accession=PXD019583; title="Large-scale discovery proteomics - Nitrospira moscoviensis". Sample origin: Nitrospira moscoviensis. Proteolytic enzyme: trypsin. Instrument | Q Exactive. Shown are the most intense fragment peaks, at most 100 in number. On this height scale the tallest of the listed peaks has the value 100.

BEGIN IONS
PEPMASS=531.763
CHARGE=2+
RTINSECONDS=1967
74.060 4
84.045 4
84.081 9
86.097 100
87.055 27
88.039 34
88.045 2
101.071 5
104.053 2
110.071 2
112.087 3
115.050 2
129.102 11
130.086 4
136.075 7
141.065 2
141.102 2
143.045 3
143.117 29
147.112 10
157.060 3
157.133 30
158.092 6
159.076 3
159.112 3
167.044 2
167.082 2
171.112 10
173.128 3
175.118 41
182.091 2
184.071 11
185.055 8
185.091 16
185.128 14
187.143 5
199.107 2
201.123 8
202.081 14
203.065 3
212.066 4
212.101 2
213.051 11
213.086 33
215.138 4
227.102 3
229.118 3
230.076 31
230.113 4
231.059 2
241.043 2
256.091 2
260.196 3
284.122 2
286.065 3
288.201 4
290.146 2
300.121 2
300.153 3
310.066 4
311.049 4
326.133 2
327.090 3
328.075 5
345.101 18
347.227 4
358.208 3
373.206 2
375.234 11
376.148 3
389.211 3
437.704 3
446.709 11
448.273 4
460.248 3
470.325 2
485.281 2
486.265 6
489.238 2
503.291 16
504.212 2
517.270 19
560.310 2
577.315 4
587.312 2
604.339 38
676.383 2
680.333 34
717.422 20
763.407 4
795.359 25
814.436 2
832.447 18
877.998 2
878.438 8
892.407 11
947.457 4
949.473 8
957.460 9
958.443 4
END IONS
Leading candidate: AVPDYGAVDR
Conf.: 99%
Mods: none | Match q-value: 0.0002 | Source protein: UDP-N-acetylmuramoylalanine--D-glutamate ligase (murD, A0A0K2G7V7) | Taxon: Nitrospira moscoviensis | Stretches of unproven order: A1-V2
Peaks accounted for: 175.118 [y1] | 88.039 [imm(D)] | 680.333 [y6] | 143.117 [a2] | 795.359 [y7] | 517.270 [y5] | 446.709 [y8 2+] | 892.407 [y8] | 171.112 [b2] | 136.075 [imm(Y)] | 158.092 [y1-NH3] | 389.211 [y3] | 112.087 [imm(R-NH3)] | 460.248 [y4] | 437.704 [y8-H2O 2+] | 376.148 [internal PDY] | 290.146 [y2]
Likely also present: NDDLTQSLR, charge 2, m/z 531.26; its peaks: 230.076 [b2] | 288.201 [y2] | 345.101 [b3] | 375.234 [y3] | 503.291 [y4] | 604.339 [y5] | 717.422 [y6] | 832.447 [y7]